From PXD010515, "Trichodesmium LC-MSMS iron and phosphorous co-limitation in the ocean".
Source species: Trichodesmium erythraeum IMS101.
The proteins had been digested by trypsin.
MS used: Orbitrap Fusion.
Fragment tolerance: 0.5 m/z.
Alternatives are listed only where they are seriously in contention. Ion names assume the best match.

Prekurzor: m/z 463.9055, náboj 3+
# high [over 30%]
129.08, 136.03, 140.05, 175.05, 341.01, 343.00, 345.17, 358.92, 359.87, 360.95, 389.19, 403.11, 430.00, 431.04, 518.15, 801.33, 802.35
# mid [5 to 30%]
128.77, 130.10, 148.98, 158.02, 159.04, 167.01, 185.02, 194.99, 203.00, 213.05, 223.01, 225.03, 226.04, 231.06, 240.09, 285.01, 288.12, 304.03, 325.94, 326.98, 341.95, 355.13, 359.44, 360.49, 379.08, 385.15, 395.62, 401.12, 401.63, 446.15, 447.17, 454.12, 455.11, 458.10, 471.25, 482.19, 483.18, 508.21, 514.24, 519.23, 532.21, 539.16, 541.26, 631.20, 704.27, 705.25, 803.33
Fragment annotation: 175.05 = y1 | 288.12 = y2 | 389.19 = y3 | 518.15 = y4 | 704.27 = y5 | 801.33 = y6 | 401.12 = y6++ | 631.20 = y10++ | 231.06 = b2 | 158.02 = y1-NH3 | 213.05 = b2-H2O | 203.00 = a2 | 304.03 = a3 | 458.10 = precursor-H2O+++ | 159.04 = Imm-W | 519.23 = y4 isotope | 705.25 = y5 isotope
Best match: ETTEKPWETLR
Posterior probability: 0.99
Not ruled out: -
Monoisotopic mass: 1388.6936 Da | Mass error: +0.8 ppm | Explained intensity: 29% | Protein's organism: Trichodesmium erythraeum | Measured neutral mass: 1388.695 Da